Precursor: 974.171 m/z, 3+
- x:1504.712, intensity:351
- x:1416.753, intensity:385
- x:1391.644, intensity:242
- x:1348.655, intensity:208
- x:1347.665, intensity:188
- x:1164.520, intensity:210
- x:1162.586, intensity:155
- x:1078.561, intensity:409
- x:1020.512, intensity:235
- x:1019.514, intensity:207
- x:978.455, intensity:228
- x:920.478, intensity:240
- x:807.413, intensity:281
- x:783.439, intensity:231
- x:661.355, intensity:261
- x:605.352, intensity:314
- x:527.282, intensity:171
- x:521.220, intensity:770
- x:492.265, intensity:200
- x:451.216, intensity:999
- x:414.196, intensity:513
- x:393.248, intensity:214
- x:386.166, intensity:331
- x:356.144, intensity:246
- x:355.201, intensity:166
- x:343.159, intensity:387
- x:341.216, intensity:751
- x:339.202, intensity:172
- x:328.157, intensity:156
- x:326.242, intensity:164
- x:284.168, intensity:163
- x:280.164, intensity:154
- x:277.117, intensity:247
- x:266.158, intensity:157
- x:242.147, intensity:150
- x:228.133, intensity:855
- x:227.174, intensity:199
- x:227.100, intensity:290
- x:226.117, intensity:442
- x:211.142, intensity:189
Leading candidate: (+57.02)-VADALANAAGHLDDLPGALSALSDLHAHK
ID confidence: 35%
Lower-ranked matches: another sequence or form, probability 65%
Neutral mass: 2919.491 Da
Peak annotations:
- x:1504.712, intensity:351, ann:b15
- x:1416.753, intensity:385, ann:y14
- x:1391.644, intensity:242, ann:b14
- x:1348.655, intensity:208, ann:?
- x:1347.665, intensity:188, ann:?
- x:1164.520, intensity:210, ann:?
- x:1162.586, intensity:155, ann:?
- x:1078.561, intensity:409, ann:y10
- x:1020.512, intensity:235, ann:?
- x:1019.514, intensity:207, ann:?
- x:978.455, intensity:228, ann:?
- x:920.478, intensity:240, ann:y8
- x:807.413, intensity:281, ann:y7
- x:783.439, intensity:231, ann:?
- x:661.355, intensity:261, ann:?
- x:605.352, intensity:314, ann:y5
- x:527.282, intensity:171, ann:b5
- x:521.220, intensity:770, ann:?
- x:492.265, intensity:200, ann:y4
- x:451.216, intensity:999, ann:?
- x:414.196, intensity:513, ann:b4
- x:393.248, intensity:214, ann:?
- x:386.166, intensity:331, ann:?
- x:356.144, intensity:246, ann:?
- x:355.201, intensity:166, ann:y3
- x:343.159, intensity:387, ann:b3
- x:341.216, intensity:751, ann:?
- x:339.202, intensity:172, ann:int. LPGA
- x:328.157, intensity:156, ann:?
- x:326.242, intensity:164, ann:?
- x:284.168, intensity:163, ann:y2
- x:280.164, intensity:154, ann:?
- x:277.117, intensity:247, ann:?
- x:266.158, intensity:157, ann:y2-H2O
- x:242.147, intensity:150, ann:int. GAL
- x:228.133, intensity:855, ann:b2
- x:227.174, intensity:199, ann:?
- x:227.100, intensity:290, ann:?
- x:226.117, intensity:442, ann:int. PGA
- x:211.142, intensity:189, ann:?

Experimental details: Runs compare knockout and wild-type samples across two acquisition batches. The later batch pairs liver and lung samples from individual knockout and wild-type animals; the earlier batch splits samples into H and L groups. Recorded for this sample: genotype: wild type. For digestion, trypsin was used. The spectra were recorded with HCD fragmentation.